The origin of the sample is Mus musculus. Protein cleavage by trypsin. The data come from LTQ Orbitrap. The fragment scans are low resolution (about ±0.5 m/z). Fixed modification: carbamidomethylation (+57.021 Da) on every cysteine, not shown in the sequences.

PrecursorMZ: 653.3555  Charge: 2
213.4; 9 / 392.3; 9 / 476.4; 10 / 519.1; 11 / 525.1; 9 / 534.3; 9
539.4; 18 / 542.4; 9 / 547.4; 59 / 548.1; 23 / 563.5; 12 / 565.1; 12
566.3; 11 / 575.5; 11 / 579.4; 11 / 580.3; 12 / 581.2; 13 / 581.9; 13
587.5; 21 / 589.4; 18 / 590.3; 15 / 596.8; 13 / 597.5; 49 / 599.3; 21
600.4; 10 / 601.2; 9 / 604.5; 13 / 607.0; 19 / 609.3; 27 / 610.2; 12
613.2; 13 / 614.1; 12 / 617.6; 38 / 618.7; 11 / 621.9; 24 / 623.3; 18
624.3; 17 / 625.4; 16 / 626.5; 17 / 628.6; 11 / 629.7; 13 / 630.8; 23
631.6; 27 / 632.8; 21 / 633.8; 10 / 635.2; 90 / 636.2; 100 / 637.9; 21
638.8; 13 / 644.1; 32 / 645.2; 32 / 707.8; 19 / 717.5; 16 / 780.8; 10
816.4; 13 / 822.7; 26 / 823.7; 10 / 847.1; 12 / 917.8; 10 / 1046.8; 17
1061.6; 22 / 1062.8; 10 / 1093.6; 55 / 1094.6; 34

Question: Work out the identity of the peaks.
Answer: 213.4: b2, 519.1: y9++, 547.4: y10++, 599.3: b6, 600.4: b6 13C, 644.1: parent-H2O++, 822.7: y7, 823.7: y7 13C, 1093.6: y10, 1094.6: y10 13C

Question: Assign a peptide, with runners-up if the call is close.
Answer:
1) LVGDVDFEGVKK	0.99

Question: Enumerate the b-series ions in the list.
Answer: b2 and b6.

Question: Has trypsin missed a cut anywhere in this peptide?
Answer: Yes, 1; the enzyme did not cut after K11.